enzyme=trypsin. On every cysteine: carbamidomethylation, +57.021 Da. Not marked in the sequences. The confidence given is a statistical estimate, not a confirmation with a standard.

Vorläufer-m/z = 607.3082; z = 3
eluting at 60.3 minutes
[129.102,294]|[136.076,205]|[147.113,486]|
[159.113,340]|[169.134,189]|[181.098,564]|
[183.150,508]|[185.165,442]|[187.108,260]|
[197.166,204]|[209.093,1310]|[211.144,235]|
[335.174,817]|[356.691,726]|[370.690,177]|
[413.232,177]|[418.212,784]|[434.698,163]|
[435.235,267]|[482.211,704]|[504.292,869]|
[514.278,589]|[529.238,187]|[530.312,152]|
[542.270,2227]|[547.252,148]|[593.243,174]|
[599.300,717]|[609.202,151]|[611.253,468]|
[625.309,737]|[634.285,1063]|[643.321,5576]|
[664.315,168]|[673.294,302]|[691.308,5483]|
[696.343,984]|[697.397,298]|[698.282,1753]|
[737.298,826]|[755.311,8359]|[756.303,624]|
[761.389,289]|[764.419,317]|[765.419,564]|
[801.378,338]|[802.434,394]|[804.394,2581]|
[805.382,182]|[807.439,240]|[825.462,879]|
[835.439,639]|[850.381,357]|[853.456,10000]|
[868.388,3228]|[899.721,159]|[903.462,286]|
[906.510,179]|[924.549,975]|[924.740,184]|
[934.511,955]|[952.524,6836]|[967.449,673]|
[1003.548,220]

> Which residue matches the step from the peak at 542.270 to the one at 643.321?
Gap of 101.051 observed, consistent with residue mass 101.048 for threonine (T).

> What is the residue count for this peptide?
17 residues in total.

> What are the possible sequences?
[-17.0265]-QPPVHTPLVIGSEM[+15.9949]GMK (fairly confident) or [-17.0265]-QPPVHTPLVIGSEMGM[+15.9949]K (doubtful)

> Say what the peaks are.
y(1) = 147.11, y(3) = 335.17, y(4) = 482.21, y(5) = 611.25, y(6) = 698.28, y(7) = 755.31, y(8) = 868.39, y(8)^2 = 434.70, y(9) = 967.45, b(2) = 209.09, b(5) = 542.27, b(6) = 643.32, b(7)^2 = 370.69, b(8) = 853.46, b(9) = 952.52, y(1)-H2O = 129.10, y(4)-CH4SO = 418.21, y(5)-CH4SO = 547.25, y(5)-H2O = 593.24, y(6)-CH4SO = 634.29, y(7)-CH4SO = 691.31, y(7)-H2O = 737.30, y(8)-CH4SO = 804.39, y(8)-H2O = 850.38, y(9)-CH4SO = 903.46, b(6)-H2O = 625.31, b(8)-H2O = 835.44, b(9)-H2O = 934.51, a(2) = 181.10, a(5) = 514.28, a(8) = 825.46, internal-PL-CO = 183.15, internal-PL = 211.14, internal-PVHT = 435.24